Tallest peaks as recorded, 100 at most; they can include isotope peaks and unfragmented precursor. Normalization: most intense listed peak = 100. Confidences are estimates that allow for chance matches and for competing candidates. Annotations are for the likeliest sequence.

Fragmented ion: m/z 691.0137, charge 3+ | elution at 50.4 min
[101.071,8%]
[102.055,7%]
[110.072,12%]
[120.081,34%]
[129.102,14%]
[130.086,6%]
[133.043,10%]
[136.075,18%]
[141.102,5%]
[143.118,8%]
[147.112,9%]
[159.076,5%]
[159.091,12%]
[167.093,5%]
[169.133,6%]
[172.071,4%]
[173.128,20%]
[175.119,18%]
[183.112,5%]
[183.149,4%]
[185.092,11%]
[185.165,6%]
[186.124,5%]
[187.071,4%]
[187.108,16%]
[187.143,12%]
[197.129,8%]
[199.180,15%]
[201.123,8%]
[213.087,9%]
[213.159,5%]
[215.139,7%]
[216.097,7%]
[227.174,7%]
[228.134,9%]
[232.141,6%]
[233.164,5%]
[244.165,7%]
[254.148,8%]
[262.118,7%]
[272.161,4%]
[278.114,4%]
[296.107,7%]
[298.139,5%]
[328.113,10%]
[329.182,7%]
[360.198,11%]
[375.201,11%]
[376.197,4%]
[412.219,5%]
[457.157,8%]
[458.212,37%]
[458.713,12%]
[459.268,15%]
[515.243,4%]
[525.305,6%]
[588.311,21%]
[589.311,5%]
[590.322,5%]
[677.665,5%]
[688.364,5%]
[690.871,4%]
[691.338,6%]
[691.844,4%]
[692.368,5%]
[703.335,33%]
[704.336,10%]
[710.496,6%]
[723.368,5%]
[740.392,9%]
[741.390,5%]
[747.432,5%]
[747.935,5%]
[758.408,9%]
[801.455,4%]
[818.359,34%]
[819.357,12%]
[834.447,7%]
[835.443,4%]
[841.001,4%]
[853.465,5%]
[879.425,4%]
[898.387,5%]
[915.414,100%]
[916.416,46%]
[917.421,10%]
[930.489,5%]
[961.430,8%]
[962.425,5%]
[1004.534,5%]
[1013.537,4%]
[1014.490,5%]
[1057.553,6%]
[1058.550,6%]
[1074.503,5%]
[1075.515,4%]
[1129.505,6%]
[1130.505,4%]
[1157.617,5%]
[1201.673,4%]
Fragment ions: immonium Q = 101.071, immonium E = 102.055, b2 = 159.076, VP-CO internal = 169.133, SL-CO internal = 173.128, y1 = 175.119, SL-H2O internal = 183.112, PD-CO internal = 185.092, AD internal = 187.071, TL-CO internal = 187.143, VP internal = 197.129, SL internal = 201.123, PD internal = 213.087, TL internal = 215.139, NT internal = 216.097, LN internal = 228.134, y2 = 232.141, a3 = 244.165, b3-H2O = 254.148, b3 = 272.161, PDD internal = 328.113, b4 = 329.182, y3 = 360.198, b5-H2O = 412.219, PDDE internal = 457.157, y8^2+ = 458.212, y8^2+ iso1 = 458.713, y4 = 459.268, b6-H2O = 525.305, y5 = 588.311, y5 iso1 = 589.311, y6 = 703.335, y6 iso1 = 704.336, b8-H2O = 740.392, b8-H2O iso1 = 741.390, b8 = 758.408, y7 = 818.359, y7 iso1 = 819.357, y8-NH3 = 898.387, y8 = 915.414, y8 iso1 = 916.416, y8 iso2 = 917.421, y9 = 1014.490, b11 = 1057.553, b11 iso1 = 1058.550, y10 = 1129.505, y10 iso1 = 1130.505
Leading candidate: ASLGTLNTLADVPDDEVQGR
Confidence in the match: 0.99
Modified residues: none
Calculated mass: 2070.0229 Da
Mass error: -1.8 ppm
Protein match: Beta-1,4 N-acetylgalactosaminyltransferase 2 (B4galnt2, Q09199)
Protein's organism: Mus musculus
Measured neutral mass: 2070.019 Da

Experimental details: Species: Mus musculus. Protease used: trypsin. Fragmentation was carried out by HCD, with Q Exactive as the instrument.